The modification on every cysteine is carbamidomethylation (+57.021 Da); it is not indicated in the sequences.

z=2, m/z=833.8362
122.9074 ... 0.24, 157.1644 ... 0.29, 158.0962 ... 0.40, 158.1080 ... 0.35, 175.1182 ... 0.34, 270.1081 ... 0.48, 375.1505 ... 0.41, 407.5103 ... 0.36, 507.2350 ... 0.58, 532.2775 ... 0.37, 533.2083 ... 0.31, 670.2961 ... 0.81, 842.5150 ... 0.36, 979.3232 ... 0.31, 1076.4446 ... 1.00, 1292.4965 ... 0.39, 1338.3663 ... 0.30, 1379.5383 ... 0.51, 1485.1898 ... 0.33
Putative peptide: ASESSEQDYYSNMR [90%]
Modified residues: none
Chemical formula: C67H99N19O29S
Calculated monoisotopic mass: 1665.6577 Da
Error: +0.1 ppm
Bonds covered: 6 of 13
Protein's organism: Homo sapiens
Observed mass: 1665.658 Da
What each peak is:
122.9074 ... 0.24 none, 157.1644 ... 0.29 none, 158.0962 ... 0.40 none, 158.1080 ... 0.35 none, 175.1182 ... 0.34 y1, 270.1081 ... 0.48 b3-H2O, 375.1505 ... 0.41 b4, 407.5103 ... 0.36 none, 507.2350 ... 0.58 y4, 532.2775 ... 0.37 none, 533.2083 ... 0.31 none, 670.2961 ... 0.81 y5, 842.5150 ... 0.36 none, 979.3232 ... 0.31 none, 1076.4446 ... 1.00 y8, 1292.4965 ... 0.39 none, 1338.3663 ... 0.30 none, 1379.5383 ... 0.51 y11, 1485.1898 ... 0.33 none

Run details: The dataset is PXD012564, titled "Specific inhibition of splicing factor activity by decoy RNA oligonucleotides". Sample source (organism): Homo sapiens. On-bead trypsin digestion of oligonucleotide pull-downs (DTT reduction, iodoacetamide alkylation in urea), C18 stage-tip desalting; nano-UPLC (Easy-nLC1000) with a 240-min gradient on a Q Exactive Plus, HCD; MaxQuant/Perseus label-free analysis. Sample conditions: strain: HEK293; material: nuclear extract; extract: biotinylated RNA oligonucleotide pull-down. The proteins underwent trypsin digestion. Where isotope peaks gave a fragment's charge, it was converted to its singly charged m/z.